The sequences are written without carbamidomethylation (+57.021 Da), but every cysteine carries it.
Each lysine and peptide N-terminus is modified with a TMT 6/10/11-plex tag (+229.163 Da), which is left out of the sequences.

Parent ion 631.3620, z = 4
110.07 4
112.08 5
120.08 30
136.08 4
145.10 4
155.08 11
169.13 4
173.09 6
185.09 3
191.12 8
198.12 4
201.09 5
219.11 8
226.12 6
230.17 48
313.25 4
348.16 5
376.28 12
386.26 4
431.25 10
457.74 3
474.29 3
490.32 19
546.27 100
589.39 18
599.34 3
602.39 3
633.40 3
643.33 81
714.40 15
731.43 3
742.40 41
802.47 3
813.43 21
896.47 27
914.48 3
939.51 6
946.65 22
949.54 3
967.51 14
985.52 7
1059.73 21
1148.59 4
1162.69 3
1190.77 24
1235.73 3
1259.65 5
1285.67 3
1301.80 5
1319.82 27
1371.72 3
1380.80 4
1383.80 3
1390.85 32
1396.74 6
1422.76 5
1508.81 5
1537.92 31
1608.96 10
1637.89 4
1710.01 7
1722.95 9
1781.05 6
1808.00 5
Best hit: SNDPVATAFAEMLKVNK (99%)
PTMs: only the fixed ones
Elemental formula: C104[13C]12H191N24[15N]3O32S
Calculated mass: 2521.4183 Da
Precursor mass error: +0.2 ppm
Explained intensity: 85%
Bonds covered: 15 of 16
Source protein: Tropomodulin-3 (TMOD3, Q9NYL9)
Location: 239-255
Species: Homo sapiens
Neutral mass: 2521.419 Da
Explained peaks: 120.08 [imm(F)], 145.10 [internal AT-CO], 155.08 [internal AT-H2O], 173.09 [internal AT], 191.12 [internal AF-CO], 201.09 [internal AE], 219.11 [internal AF], 230.17 [tag ion], 348.16 [internal FAE], 376.28 [y1], 431.25 [b2], 490.32 [y2], 546.27 [b3], 589.39 [y3], 602.39 [internal MLK], 643.33 [b4], 714.40 [a5], 731.43 [internal EMLK], 742.40 [b5], 813.43 [b6], 896.47 [b7-H2O], 914.48 [b7], 946.65 [y4], 967.51 [b8-H2O], 985.52 [b8], 1059.73 [y5], 1190.77 [y6], 1301.80 [y7-H2O], 1319.82 [y7], 1390.85 [y8], 1537.92 [y9], 1608.96 [y10], 1710.01 [y11], 1781.05 [y12]

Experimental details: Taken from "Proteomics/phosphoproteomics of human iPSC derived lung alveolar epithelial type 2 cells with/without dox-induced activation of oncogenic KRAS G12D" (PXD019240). The sample comes from Homo sapiens. Conditions of this sample: strain: iPSC line with NKX2-1 GFP and SFTPC tdTomato reporters; material: iPSC-derived alveolar epithelial type 2 cells; genotype: doxycycline-inducible KRAS G12D in AAVS1; extract: whole proteome; tmt mix: doxycycline vs vehicle. The protein sample was treated with trypsin for digestion. The instrument in this experiment was Q Exactive HF-X. The peak lists were processed by MaxQuant, which moves fragments of known charge to their 1+ m/z.